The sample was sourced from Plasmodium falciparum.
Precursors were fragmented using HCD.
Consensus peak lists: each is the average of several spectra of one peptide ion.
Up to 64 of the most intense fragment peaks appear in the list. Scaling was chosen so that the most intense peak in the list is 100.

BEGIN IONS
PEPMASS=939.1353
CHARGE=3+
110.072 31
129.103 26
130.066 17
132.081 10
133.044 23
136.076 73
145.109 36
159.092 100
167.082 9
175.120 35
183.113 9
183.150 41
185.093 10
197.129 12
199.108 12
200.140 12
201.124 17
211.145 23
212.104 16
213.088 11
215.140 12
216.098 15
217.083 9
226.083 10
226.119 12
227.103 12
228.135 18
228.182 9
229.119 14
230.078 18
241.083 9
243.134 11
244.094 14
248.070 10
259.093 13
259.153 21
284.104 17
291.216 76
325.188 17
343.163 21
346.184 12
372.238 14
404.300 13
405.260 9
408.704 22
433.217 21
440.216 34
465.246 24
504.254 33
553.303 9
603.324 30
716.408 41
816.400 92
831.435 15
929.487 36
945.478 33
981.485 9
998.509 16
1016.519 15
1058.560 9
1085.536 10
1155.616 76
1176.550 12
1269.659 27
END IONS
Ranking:
* [iTRAQ4plex]-NIDTNNISC[Carbamidomethyl]LAWNPINDIVASGNR (secure)
Modifications: an iTRAQ 4-plex tag on the N-terminus and carbamidomethylation on C9 | Calculated monoisotopic mass: 2814.3841 Da | Matched intensity: 67% | Order taken from the database: D3-N6, L10-W12, G22-N23
Fragment matches: 175.12 -> y1; 346.18 -> y3; 433.22 -> y4; 504.25 -> y5; 603.32 -> y6; 716.41 -> y7; 831.44 -> y8; 945.48 -> y9; 1058.56 -> y10; 1155.62 -> y11; 1269.66 -> y12; 259.15 -> b1; 372.24 -> b2; 816.40 -> b6; 929.49 -> b7; 1016.52 -> b8; 1176.55 -> b9; 998.51 -> b8-H2O; 183.11 -> IS-H2O internal; 183.15 -> PI-CO internal; 200.14 -> NI-CO internal; 201.12 -> IS internal; 211.15 -> PI internal; 212.10 -> NP internal; 216.10 -> TN internal; 217.08 -> DT internal; 228.14 -> NI internal; 229.12 -> ID internal; 230.08 -> ND internal; 248.07 -> SC[Carbamidomethyl] internal; 325.19 -> NPI internal; 343.16 -> IND internal; 440.22 -> PIND internal; 553.30 -> PINDI internal; 133.04 -> imm C(cam); 159.09 -> imm W; 145.11 -> tag ion